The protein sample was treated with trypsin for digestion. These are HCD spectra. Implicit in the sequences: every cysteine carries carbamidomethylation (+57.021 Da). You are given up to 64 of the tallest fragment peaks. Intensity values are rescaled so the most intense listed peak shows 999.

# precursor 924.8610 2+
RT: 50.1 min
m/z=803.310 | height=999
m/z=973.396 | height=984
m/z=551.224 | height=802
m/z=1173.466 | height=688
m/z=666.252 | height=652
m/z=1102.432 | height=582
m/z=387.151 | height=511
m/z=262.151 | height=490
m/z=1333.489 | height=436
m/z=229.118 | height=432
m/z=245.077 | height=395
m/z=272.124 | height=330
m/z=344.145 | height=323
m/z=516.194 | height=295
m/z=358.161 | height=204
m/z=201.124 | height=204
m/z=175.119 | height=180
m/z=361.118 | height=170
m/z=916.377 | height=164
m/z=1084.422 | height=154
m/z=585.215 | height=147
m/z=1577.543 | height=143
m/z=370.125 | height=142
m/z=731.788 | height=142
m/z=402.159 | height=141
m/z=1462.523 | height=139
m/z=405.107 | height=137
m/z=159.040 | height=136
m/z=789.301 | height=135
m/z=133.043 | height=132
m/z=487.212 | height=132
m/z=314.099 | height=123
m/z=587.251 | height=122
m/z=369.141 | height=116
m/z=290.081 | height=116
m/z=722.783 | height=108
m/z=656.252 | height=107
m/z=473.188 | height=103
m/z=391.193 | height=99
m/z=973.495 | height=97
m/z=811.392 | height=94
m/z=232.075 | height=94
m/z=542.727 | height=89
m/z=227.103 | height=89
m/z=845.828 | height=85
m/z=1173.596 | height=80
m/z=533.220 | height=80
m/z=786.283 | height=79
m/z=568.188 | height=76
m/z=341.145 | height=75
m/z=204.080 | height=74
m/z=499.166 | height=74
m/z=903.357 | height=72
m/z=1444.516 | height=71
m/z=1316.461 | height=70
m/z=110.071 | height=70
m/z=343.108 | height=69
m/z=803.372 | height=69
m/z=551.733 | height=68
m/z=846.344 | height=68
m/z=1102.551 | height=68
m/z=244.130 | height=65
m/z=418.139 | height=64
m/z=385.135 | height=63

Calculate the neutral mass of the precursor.
In daltons, 1847.707, from (m/z − 1.00728) × 2.

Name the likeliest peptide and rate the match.
(+43.01)-DLDECAEGLHDCESR
How sure: high
Runners-up: nothing close

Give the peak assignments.
- imm. H, 110.071
- imm. C(cam), 133.043
- b1, 159.040
- y1, 175.119
- internal LD-CO, 201.124
- internal CA-CO, 204.080
- internal LD, 229.118
- internal CA, 232.075
- a2, 244.130
- internal DE, 245.077
- y2, 262.151
- b2, 272.124
- internal EC, 290.081
- internal ECA-H2O, 343.108
- internal LDE, 358.161
- internal ECA, 361.118
- b3-H2O, 369.141
- b3, 387.151
- y3, 391.193
- internal DEC, 405.107
- internal CAEG, 418.139
- y8++, 487.212
- b4, 516.194
- y9-H2O++, 542.727
- y4, 551.224
- y9++, 551.733
- y10++, 587.251
- y5, 666.252
- y12-H2O++, 722.783
- y12++, 731.788
- y6-NH3, 786.283
- y13++, 789.301
- y6, 803.310

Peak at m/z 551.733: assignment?
At m/z 551.733 the ion is y9++, which denotes the last 9 residues (EGLHDCESR), charge 2+.

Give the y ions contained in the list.
y1, y2, y3, y4, y5, y6, y8, y9, y10, y12 and y13.